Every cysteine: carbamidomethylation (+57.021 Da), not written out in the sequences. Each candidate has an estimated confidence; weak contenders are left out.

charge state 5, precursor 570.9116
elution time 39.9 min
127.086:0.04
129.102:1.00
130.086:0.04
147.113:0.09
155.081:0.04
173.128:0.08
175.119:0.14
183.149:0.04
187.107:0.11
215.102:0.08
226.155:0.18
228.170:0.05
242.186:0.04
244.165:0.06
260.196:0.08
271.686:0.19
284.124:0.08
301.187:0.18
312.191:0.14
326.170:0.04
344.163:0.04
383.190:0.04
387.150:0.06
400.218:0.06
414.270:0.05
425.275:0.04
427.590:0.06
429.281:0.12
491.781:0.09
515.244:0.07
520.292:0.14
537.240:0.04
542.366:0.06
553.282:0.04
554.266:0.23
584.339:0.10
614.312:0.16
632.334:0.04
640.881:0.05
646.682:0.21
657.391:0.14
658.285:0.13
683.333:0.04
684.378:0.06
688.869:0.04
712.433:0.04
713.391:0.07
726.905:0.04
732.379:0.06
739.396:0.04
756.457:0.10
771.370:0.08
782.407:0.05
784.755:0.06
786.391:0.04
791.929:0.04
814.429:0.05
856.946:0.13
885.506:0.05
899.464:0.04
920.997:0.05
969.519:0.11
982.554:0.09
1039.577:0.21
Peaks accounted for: 147.11 = y1 +K, 244.17 = y2 +P, 301.19 = y3 +G, 429.28 = y4 +K, 542.37 = y5 +I, 271.69 = y5^2, 657.39 = y6 +D, 756.46 = y7 +V, 885.51 = y8 +E, 982.55 = y9 +P, 491.78 = y9^2, 1039.58 = y10 +G, 520.29 = y10^2, 584.34 = y11^2 +K, 640.88 = y12^2 +L, 427.59 = y12^3, 726.91 = y14^2 +GD, 856.95 = y16^2 +ME, 921.00 = y17^2 +K, 969.52 = y18^2 +P, 646.68 = y18^3, 684.38 = y19^3 +L, 784.76 = y22^3 +DVS, 228.17 = b2 +VK, 400.22 = b4 +GD, 614.31 = b6 +VD, 129.10 = y1-18, 130.09 = y1-17, 226.16 = y2-18, 383.19 = b4-17, 782.41 = b8-18, 713.39 = parent^4, 127.09 = GP-28 internal, 155.08 = GP internal, 187.11 = VS internal, 215.10 = DV internal, 242.19 = LK internal, 284.12 = GPE internal, 326.17 = PEV internal, 387.15 = GDVD internal, 658.29 = PKMEGD internal
Peptide: VKGDVDVSLPKMEGDLKGPEVDIKGPK (prob. 0.99)
PTMs: none | Chemical formula: C125H212N32O41S | Precursor mass error: +0.3 ppm | Protein match: Neuroblast differentiation-associated protein AHNAK (AHNAK, Q09666) | Residues: 3759-3785 | Neutral mass: 2849.522 Da | Stretches of unproven order: V1-K2, G3-D4, V7-S8, M12-E13, G14-D15

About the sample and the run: The sample is from Homo sapiens. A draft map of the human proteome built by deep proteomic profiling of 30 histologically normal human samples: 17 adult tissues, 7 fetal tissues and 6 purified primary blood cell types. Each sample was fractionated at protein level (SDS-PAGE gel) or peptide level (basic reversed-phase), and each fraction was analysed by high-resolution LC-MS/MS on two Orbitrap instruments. Sample details: clinical group: histologically normal; time: fetal; material: heart; extract: basic reversed-phase peptide fractionation; method: basic reversed-phase fractionation, LTQ Orbitrap Elite; fraction: 02. The sample was digested using trypsin. Dissociation method: HCD.